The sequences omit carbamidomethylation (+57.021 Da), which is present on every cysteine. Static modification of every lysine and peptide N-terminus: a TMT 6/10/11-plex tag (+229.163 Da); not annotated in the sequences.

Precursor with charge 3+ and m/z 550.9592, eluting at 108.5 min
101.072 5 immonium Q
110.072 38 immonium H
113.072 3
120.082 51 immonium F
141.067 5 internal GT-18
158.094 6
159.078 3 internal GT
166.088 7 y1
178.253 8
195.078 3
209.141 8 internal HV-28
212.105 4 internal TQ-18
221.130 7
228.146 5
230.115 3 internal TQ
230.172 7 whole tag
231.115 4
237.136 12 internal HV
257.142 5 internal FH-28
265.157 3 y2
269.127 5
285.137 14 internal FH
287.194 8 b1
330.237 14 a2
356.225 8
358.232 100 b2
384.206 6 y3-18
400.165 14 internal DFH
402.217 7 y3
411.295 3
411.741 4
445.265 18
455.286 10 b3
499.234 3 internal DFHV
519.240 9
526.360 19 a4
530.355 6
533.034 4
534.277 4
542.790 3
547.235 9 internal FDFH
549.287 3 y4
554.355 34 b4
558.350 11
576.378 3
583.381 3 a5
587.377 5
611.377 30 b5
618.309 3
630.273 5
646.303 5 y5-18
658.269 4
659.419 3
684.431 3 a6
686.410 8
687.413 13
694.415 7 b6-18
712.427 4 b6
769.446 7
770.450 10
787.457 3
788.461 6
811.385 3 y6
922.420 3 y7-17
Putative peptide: GAPVGTQFDFHVF
Match confidence: 99%
Chemical formula: C76[13C]4H112N17[15N]O20
Precursor mass error: +9.2 ppm
Matched intensity: 71%
Cleavages seen: 11 of 12
Source protein: DegT/DnrJ/EryC1/StrS aminotransferase (Dhaf_1037, B8FZM3)
Taxon: Desulfitobacterium hafniense
Cleavage: one end was not made by the enzyme
Residues whose order the peaks leave open: F8-D9

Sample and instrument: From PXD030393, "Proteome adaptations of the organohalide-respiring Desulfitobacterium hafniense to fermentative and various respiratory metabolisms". In terms of species, the sample is from Desulfitobacterium hafniense DCB-2. Experimental condition: strain: DCB-2; material: cells; extract: OFF-Gel peptide fraction; fraction: 04. Peptides were produced with trypsin as the protease. Measured on Orbitrap Fusion Lumos (HCD).